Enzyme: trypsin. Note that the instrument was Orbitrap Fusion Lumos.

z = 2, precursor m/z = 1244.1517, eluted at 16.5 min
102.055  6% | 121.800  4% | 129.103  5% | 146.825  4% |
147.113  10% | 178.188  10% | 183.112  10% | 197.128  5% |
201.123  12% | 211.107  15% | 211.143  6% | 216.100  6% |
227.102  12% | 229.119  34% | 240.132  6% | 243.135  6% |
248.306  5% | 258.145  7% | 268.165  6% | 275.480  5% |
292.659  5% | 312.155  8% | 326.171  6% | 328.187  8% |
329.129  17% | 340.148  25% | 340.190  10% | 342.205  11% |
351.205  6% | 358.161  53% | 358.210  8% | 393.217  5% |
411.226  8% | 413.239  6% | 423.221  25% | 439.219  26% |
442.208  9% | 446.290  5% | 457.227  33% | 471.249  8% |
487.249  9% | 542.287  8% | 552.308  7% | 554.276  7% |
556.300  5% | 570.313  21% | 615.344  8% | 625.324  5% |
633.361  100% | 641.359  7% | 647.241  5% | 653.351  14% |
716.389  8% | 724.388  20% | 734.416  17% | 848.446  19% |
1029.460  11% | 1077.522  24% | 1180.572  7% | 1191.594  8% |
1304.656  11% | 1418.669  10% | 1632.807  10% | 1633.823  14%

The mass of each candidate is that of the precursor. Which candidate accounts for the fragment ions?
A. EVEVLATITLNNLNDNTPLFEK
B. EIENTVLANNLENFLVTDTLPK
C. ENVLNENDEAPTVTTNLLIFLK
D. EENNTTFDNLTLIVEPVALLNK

A, which is EVEVLATITLNNLNDNTPLFEK.

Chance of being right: 0.99
Peaks accounted for: 102.06: a1, 129.10: y1-H2O, 147.11: y1, 201.12: a2, 211.11: b2-H2O, 211.14: int. PL, 229.12: b2, 258.15: y2-H2O, 328.19: int. VEV, 340.15: b3-H2O, 358.16: b3, 358.21: int. PLF, 413.24: int. EVLA, 423.22: y3, 439.22: b4-H2O, 457.23: b4, 552.31: b5-H2O, 570.31: b5, 615.34: y5-H2O, 633.36: y5, 641.36: b6, 716.39: y6-H2O, 724.39: b7-H2O, 734.42: y6, 848.45: y7, 1077.52: y9, 1304.66: y11, 1418.67: y12, 1632.81: y14, 1633.82: y14 13C